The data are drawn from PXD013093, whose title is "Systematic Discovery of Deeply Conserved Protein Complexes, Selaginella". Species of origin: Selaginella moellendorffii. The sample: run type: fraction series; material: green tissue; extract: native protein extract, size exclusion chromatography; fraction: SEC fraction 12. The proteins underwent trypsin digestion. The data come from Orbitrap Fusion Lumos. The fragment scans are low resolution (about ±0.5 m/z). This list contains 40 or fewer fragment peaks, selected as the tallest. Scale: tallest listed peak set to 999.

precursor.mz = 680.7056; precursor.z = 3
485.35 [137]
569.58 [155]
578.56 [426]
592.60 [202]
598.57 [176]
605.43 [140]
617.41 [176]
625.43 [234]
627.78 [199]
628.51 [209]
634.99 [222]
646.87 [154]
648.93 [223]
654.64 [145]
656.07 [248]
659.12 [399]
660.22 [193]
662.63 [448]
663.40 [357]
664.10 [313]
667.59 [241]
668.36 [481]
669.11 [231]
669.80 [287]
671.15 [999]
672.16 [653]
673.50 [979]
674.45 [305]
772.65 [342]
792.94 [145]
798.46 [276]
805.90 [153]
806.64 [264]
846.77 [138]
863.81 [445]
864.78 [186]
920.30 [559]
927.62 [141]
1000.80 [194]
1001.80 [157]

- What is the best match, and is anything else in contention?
  - IKEGDEIAAIDIVPGSVWK, probability 0.99

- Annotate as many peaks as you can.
  673.50 [y6], 772.65 [y7], 1000.80 [y9], 628.51 [y12^2+], 927.62 [b9], 578.56 [b11^2+], 634.99 [b12^2+], 569.58 [b11-H2O^2+], 674.45 [y6 M+1], 1001.80 [y9 M+1]

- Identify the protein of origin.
  DNA topoisomerase (ATP-hydrolyzing) (SELMODRAFT_111960, D8S9B4), residues 719 to 737 (shared; other genes: 1).

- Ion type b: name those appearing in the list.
  b9, b11 and b12.

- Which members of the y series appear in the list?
  y6, y7, y9 and y12.

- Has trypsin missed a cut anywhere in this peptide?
  Yes, 1: after K2.